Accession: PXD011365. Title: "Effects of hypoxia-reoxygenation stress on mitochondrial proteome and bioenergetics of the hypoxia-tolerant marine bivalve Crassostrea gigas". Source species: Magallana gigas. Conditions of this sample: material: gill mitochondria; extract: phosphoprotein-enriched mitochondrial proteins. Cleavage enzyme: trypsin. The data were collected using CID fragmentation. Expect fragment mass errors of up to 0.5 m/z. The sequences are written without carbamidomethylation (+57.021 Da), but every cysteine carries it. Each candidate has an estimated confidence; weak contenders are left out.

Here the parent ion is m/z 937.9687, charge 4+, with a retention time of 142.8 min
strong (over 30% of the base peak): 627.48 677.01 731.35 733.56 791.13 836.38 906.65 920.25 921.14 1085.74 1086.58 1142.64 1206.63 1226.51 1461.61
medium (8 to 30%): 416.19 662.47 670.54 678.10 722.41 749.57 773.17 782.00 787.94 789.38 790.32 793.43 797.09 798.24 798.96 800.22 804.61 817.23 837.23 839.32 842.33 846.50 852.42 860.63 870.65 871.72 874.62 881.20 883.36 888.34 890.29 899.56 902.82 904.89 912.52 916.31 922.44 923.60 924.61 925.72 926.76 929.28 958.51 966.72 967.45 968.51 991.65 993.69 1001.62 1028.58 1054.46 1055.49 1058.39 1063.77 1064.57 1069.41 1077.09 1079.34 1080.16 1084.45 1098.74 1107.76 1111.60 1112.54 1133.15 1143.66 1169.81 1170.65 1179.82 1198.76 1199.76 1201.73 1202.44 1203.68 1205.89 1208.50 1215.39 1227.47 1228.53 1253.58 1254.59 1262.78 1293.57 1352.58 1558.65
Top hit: ELPDEDKIELAVINPAYVM(+15.99)GPVIN(+0.98)GSMSTSSEVVK
Assignment confidence: fairly confident
Could also be: none in contention
Modifications: oxidation on M19 and deamidation on N24
Elemental formula: C163H266N38O58S2
Theoretical neutral mass: 3747.8475 Da
Precursor mass error: -0.5 ppm
Share of listed intensity explained: 37%
Bonds covered: 18 of 34
Neutral mass: 3747.846 Da
Order not shown by the fragments: E1-K7, I8-E9, L10-A11, P15-A16, P21-V22, T29-K35
Marked peaks:
m/z 627.48: b11^2+
m/z 677.01: b12^2+
m/z 733.56: b13^2+
m/z 749.57: y7
m/z 797.09: y16^2+
m/z 836.38: y8
m/z 837.23: y8 isotope
m/z 870.65: y17^2+
m/z 874.62: b16^2+
m/z 920.25: y18^2+
m/z 922.44: b8-H2O
m/z 923.60: b8-H2O isotope
m/z 967.45: y9
m/z 1001.62: y19^2+
m/z 1054.46: y10
m/z 1069.41: b9
m/z 1079.34: b19^2+
m/z 1085.74: y21^2+
m/z 1107.76: b20^2+
m/z 1111.60: y11
m/z 1112.54: y11 isotope
m/z 1142.64: y22^2+
m/z 1205.89: b22^2+
m/z 1226.51: y12
m/z 1227.47: y12 isotope
m/z 1253.58: b11
m/z 1254.59: b11 isotope
m/z 1352.58: b12
m/z 1461.61: y28^2+